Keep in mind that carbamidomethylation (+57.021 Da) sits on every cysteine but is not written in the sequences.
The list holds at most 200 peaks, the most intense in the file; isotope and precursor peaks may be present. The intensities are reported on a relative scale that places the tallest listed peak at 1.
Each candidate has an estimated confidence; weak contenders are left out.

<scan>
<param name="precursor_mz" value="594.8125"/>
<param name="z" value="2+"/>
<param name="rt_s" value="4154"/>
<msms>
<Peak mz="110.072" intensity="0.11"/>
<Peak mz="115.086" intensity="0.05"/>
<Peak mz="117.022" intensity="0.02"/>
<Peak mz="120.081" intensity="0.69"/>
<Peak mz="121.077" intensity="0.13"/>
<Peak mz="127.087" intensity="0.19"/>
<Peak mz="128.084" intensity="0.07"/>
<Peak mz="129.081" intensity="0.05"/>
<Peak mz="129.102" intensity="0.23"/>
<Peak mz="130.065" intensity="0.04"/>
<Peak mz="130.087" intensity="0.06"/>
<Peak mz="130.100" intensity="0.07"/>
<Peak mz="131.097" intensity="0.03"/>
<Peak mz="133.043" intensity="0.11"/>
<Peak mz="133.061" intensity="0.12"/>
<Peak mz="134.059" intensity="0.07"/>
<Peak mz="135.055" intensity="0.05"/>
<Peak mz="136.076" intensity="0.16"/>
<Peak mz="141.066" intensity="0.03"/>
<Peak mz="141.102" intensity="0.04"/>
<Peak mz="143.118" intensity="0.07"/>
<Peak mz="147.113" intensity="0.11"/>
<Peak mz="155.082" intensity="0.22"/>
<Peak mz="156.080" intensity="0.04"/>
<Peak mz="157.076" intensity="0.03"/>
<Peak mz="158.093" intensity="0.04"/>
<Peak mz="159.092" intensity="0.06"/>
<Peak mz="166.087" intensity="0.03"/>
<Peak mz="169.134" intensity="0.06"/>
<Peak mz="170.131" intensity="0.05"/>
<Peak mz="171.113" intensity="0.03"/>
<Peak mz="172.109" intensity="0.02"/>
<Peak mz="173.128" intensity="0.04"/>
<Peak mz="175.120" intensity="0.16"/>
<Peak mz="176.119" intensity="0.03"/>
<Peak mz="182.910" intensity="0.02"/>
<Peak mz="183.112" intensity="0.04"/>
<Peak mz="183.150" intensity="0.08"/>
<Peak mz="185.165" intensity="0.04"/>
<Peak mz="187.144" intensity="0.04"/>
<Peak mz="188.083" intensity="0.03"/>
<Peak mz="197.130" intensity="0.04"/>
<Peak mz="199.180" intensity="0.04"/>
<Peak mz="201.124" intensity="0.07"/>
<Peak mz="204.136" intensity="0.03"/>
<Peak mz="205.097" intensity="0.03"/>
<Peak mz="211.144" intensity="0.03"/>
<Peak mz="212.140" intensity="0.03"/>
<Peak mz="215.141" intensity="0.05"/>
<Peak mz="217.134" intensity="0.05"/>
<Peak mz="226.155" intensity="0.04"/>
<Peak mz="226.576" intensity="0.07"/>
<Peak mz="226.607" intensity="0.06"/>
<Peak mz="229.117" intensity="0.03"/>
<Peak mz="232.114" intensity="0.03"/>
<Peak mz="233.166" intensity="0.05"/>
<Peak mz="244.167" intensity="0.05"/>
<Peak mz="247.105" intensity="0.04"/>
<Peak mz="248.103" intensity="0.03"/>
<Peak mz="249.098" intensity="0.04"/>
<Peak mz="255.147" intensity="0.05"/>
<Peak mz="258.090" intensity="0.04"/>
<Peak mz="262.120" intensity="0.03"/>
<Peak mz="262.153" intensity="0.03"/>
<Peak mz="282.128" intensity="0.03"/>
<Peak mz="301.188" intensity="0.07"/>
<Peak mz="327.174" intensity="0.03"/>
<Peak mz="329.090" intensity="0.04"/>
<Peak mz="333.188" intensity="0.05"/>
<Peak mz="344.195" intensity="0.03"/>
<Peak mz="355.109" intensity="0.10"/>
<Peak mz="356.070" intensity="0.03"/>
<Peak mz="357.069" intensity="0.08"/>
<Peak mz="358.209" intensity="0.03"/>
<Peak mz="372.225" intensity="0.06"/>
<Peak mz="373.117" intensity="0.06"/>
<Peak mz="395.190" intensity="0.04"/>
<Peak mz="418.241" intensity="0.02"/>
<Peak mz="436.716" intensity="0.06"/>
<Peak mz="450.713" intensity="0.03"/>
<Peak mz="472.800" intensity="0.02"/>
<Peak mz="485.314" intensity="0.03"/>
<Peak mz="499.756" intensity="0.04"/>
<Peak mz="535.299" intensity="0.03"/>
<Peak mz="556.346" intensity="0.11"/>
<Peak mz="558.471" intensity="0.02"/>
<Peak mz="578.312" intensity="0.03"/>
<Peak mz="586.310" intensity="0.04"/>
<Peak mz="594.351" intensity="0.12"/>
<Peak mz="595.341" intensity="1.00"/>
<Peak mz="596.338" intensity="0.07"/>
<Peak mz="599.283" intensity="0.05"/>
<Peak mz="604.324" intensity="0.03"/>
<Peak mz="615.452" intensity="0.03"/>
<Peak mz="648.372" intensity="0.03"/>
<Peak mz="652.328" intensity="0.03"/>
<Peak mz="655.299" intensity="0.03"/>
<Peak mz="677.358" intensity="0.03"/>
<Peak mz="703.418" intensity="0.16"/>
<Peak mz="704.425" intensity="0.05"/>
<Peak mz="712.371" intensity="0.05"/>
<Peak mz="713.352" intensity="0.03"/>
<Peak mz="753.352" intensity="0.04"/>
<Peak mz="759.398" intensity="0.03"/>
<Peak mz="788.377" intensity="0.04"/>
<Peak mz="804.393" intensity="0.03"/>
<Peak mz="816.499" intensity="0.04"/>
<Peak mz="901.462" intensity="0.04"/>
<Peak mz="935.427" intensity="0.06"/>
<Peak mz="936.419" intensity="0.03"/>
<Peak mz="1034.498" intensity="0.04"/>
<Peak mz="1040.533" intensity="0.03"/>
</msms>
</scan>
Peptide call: (-17.03)-QTCLFALAGPK (prob. 99%)
Modified residues: cyclisation to pyroglutamate on the N-terminus
Molecular formula: C54H85N13O15S
Monoisotopic mass: 1187.6009 Da
Precursor error: +8.0 ppm
Matched intensity: 26%
Bond coverage: 8 of 10
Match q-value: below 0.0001
Observed mass: 1187.610 Da
Order taken from the database: Q1-C3
Peak annotations:
120.081 → Imm-F
129.102 → y1-H2O+
130.087 → y1-NH3+
133.043 → Imm-C(cam)
147.113 → y1+
226.155 → y2-H2O+
244.167 → y2+
301.188 → y3+
355.109 → b3-H2O+
372.225 → y4+
373.117 → b3+
485.314 → y5+
556.346 → y6+
703.418 → y7+
704.425 → y7+ iso1
816.499 → y8+

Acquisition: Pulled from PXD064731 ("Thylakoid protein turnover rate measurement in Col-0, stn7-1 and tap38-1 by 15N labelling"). Sample source (organism): Arabidopsis thaliana. Peptides were produced with trypsin as the protease. MS/MS on Orbitrap Exploris 240, fragmentation by HCD.